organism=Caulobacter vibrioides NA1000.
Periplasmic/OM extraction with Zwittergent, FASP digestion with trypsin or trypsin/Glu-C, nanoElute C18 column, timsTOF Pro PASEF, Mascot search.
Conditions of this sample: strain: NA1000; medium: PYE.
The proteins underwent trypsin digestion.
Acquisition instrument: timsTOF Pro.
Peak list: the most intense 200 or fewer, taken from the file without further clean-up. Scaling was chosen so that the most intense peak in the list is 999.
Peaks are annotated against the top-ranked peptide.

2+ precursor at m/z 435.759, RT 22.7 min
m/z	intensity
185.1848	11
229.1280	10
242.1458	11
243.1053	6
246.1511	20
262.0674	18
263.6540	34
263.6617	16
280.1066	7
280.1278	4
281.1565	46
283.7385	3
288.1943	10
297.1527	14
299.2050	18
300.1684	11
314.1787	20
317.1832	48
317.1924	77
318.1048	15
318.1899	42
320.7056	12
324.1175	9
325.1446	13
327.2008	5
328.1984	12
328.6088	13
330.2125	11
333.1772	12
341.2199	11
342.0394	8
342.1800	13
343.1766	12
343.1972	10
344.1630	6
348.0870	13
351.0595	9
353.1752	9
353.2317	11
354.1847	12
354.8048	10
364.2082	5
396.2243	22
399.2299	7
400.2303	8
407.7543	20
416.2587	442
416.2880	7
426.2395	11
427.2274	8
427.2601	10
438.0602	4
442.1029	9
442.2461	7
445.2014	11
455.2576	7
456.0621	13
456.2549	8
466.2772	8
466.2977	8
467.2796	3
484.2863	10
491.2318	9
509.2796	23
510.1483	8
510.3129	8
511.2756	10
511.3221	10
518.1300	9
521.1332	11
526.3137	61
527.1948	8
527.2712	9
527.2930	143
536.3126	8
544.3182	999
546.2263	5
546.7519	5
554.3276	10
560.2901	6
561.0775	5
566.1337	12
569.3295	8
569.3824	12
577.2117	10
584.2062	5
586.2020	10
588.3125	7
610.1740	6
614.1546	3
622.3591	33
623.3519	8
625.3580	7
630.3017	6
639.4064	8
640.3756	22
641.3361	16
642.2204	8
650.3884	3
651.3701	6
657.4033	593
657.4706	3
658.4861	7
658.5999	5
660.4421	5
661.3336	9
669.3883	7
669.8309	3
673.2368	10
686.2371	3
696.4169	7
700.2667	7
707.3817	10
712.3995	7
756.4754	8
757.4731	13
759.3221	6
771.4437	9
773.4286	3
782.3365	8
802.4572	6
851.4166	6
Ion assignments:
- y3 +AAR, 317.19
- y4 +V, 416.26
- y5 +Q, 544.32
- y6 +I, 657.40
- y7 +V, 756.48
- b4, 327.20
- b5 +Q, 455.26
- b6 +V, 554.33
- b7 +A, 625.36
- b8 +A, 696.42
- y2-NH3, 229.13
- y3-NH3, 300.17
- y4-NH3, 399.23
- y5-NH3, 527.29
- y6-NH3, 640.38
- b6-H2O, 536.31
- internal-VIQ, 341.22
Proposed peptide: GGVIQVAAR (near certain, 99%)
Mods: none; Chemical formula: C37H67N13O11; Matched intensity: 67%; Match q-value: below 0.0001; Cleavage: one end was not made by the enzyme